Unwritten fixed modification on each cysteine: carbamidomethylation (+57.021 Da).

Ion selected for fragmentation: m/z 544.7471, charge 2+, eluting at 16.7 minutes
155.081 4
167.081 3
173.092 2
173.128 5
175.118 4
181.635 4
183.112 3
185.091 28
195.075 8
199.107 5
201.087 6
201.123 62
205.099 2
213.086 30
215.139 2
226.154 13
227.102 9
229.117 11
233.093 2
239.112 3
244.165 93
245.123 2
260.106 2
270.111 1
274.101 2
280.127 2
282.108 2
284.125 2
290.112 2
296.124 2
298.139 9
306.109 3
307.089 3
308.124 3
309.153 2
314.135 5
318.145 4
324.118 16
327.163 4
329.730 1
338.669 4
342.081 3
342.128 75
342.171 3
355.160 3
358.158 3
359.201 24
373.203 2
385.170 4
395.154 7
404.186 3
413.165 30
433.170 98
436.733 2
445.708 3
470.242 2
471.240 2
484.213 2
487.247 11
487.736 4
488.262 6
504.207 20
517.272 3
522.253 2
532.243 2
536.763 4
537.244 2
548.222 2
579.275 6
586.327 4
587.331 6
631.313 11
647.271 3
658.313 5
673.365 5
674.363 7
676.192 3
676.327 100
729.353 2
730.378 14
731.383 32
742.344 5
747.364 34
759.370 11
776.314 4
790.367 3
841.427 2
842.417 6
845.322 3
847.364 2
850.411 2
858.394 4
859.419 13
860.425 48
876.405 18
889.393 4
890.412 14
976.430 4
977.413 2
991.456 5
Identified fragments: internal-PG 155.081; internal-EA-CO 173.092; a2 185.091; b2-H2O 195.075; internal-PE-CO 199.107; internal-EA 201.087; b2 213.086; y2-H2O 226.154; internal-PE 227.102; y2 244.165; internal-PEA-H2O 280.127; internal-PEA 298.139; a3 314.135; internal-PGY 318.145; b3-H2O 324.118; y6²⁺ 338.669; b3 342.128; internal-EAPG 355.160; a4 385.170; b4-H2O 395.154; b4 413.165; internal-PGYD 433.170; y4 522.253; y5 579.275; y6-H2O 658.313; y6 676.327; y7-H2O 729.353; y7 747.364; b8 845.322; y8-H2O 858.394; y8 876.405
Suggested sequence: DPEAPGYDPK 0.99
Elemental formula: C48H69N11O18; Error: -2.3 ppm; Explained intensity: 59%; Backbone bonds with an ion: 6 of 9; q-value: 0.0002; Protein: Pleiotropic ABC efflux transporter of multiple drugs (PDR5, P33302); Residues: 85-94; Species: Saccharomyces cerevisiae; Termini: one end was not made by the enzyme

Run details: Sampled organism(s): Saccharomyces cerevisiae. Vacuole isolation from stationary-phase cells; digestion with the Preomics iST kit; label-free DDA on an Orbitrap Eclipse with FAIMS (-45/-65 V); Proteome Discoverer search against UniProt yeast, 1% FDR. Experimental condition: strain: BY4741; material: isolated vacuoles; genotype: vps35 deletion; time: stationary phase. The protease here was trypsin. The measurements used Orbitrap Eclipse as the mass spectrometer and HCD for fragmentation.